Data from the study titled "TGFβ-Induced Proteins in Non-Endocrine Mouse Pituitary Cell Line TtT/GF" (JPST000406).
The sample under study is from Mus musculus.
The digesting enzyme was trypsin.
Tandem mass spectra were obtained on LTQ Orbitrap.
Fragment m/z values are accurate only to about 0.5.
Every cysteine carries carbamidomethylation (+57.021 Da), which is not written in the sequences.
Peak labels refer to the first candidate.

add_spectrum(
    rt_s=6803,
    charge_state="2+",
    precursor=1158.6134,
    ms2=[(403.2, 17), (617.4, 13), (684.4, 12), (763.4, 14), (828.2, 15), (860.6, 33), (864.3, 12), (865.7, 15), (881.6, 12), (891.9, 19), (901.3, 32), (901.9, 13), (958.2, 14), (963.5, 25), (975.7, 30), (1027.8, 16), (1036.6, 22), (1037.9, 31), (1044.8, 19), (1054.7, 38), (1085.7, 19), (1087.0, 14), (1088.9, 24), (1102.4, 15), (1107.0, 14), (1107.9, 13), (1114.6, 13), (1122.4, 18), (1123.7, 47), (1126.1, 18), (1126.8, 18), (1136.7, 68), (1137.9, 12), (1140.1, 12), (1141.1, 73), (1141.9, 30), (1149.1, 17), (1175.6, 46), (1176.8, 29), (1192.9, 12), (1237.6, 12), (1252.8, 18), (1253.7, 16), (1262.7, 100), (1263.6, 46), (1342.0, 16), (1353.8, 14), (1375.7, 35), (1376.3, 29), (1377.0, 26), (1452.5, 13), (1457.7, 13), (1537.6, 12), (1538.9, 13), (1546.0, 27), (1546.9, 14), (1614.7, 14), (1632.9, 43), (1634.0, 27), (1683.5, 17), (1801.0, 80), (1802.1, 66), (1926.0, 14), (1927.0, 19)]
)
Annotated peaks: y5 617.4 | y7 +QD 860.6 | y8 +D 975.7 | y9 +L 1088.9 | y10 +S 1175.6 | y11 +S 1262.7 | y12 +L 1375.7 | y14 +GL 1546.0 | y15 +S 1632.9 | y17 +PA 1801.0 | y17++ 901.3 | y19++ +CL 1037.9 | y20++ +E 1102.4 | b3 +IEC 403.2 | b6 +LPA 684.4 | b10 1054.7 | b13 +SSL 1342.0 | b18 1926.0 | b10-H2O 1036.6 | b11-H2O 1123.7 | y10 M+1 1176.8 | y11 M+1 1263.6 | y14 M+1 1546.9 | y15 M+1 1634.0 | y17 M+1 1802.1 | b18 M+1 1927.0
First choice: IECLPASGLLSSLDQDLLMLK
Match confidence: secure
Also possible: n/a
Modifications: only the fixed ones
Explained intensity: 55%
Backbone bonds with an ion: 14 of 20
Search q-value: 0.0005
Order not shown by the fragments: P5-A6, G8-L9, Q15-D16, M19-K21